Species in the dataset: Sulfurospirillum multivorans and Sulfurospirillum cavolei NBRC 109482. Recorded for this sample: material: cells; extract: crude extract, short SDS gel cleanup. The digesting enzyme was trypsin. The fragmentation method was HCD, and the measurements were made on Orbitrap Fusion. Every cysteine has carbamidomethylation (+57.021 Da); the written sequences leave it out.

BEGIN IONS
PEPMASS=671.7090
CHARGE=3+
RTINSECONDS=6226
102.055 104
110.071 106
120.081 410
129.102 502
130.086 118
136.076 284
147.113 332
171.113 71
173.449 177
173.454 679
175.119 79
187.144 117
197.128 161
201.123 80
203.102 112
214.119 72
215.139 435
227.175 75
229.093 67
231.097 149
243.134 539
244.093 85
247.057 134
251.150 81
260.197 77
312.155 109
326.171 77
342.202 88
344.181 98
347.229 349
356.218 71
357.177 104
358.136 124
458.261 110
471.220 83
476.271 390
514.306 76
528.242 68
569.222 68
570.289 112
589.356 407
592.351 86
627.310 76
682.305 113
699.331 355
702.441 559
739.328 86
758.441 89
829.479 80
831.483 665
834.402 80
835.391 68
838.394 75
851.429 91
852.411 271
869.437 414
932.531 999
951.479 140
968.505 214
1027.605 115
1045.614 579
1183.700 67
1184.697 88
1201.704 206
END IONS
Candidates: {"IEVNNELGVLTELLESIK": "99%"}
Monoisotopic mass: 2012.1041 Da; Precursor mass error: +0.5 ppm; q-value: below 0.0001; Protein match: Ribosomal RNA small subunit methyltransferase H (rsmH, A0AA86AM07); Residues: 203-220; Taxon: Sulfurospirillum multivorans; Order not fixed by the main ion series: I1-E2
Marked peaks:
102.06 E immonium
129.10 y(1)-H2O
130.09 y(1)-NH3
147.11 y(1)
171.11 int. LG
201.12 int. SI
203.10 int. TE-CO
214.12 int. VN
215.14 a(2)
227.18 int. LL
229.09 int. NN
231.10 int. TE
243.13 b(2)
244.09 int. NE
260.20 y(2)
326.17 int. LTE-H2O
342.20 b(3)
344.18 int. LTE
347.23 y(3)
356.22 int. ELL
357.18 int. NEL
358.14 int. NNE
458.26 y(4)-H2O
471.22 int. NNEL
476.27 y(4)
514.31 y(9)-H2O²⁺
570.29 b(5)
589.36 y(5)
592.35 y(11)-H2O²⁺
682.31 b(6)-NH3
699.33 b(6)
702.44 y(6)
831.48 y(7)
851.43 b(8)-H2O
852.41 b(8)-NH3
869.44 b(8)
932.53 y(8)
951.48 b(9)-NH3
968.51 b(9)
1027.61 y(9)-H2O
1045.61 y(9)
1183.70 y(11)-H2O
1184.70 y(11)-H2O+i
1201.70 y(11)